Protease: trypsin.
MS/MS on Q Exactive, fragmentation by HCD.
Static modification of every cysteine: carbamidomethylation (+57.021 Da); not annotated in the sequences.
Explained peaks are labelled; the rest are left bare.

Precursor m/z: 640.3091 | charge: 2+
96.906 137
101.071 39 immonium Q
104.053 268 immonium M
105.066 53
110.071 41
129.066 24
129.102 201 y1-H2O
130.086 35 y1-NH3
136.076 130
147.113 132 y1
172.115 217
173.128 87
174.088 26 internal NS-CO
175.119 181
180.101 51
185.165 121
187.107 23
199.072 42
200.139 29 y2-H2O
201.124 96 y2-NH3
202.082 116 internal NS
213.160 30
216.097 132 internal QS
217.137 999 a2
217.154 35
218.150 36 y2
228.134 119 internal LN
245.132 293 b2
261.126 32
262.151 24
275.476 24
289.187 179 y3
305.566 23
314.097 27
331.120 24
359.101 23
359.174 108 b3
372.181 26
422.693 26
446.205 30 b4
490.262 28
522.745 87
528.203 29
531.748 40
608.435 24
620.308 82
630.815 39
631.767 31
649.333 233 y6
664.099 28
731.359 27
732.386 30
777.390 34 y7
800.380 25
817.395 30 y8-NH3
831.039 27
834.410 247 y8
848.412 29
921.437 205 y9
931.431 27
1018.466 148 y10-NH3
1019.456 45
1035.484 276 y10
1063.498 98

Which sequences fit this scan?
MLNSGQSCIAAK
Est. probability: 99%
Close rivals: -

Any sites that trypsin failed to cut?
None were missed.

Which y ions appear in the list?
y1, y2, y3, y6, y7, y8, y9 and y10.

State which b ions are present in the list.
b2, b3 and b4.

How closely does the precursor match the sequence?
The theoretical m/z is 640.3103, which gives an error of -1.9 ppm.